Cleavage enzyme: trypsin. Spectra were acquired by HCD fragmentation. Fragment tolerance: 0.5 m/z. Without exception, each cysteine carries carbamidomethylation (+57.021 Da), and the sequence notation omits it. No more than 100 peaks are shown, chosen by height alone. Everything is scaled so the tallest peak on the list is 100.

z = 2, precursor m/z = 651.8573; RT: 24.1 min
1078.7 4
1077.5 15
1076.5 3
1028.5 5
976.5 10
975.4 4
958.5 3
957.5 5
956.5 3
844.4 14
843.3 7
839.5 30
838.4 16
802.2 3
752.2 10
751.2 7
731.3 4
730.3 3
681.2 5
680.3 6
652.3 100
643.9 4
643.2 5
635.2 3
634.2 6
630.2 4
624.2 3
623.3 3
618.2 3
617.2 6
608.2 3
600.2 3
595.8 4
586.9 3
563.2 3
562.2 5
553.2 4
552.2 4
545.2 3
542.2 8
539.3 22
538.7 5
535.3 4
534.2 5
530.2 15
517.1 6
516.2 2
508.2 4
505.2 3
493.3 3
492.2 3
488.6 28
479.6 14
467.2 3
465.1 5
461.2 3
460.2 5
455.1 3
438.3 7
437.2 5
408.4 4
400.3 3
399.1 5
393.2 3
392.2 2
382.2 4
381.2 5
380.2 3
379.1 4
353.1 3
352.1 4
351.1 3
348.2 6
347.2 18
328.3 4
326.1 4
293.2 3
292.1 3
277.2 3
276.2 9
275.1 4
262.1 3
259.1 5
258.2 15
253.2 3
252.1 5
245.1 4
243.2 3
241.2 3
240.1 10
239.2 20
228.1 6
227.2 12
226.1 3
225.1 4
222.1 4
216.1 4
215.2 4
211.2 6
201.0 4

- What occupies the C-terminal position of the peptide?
  Lysine, symbol K.

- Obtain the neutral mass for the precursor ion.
  Neutral mass = 2 × (m/z − 1.00728) = 1301.700 Da.

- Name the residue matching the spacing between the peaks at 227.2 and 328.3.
  Difference 101.1, in line with threonine (T) (residue mass 101.0).

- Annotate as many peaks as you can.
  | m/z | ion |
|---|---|
| 227.2 | b2+ |
| 276.2 | y2+ |
| 328.3 | b3+ |
| 347.2 | y3+ |
| 460.2 | y4+ |
| 488.6 | y9++ |
| 552.2 | b5+ |
| 623.3 | y5+ |
| 680.3 | b7+ |
| 838.4 | y8+ |
| 956.5 | b9+ |
| 957.5 | y9-H2O+ |
| 975.4 | y9+ |
| 1076.5 | y10+ |

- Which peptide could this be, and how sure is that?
  LITHSGAYIAEK
Chance of being right: 99%

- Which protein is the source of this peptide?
  Stress response protein YhaX (yhaX, O07539), residues 63 to 74.

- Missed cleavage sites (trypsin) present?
  Zero.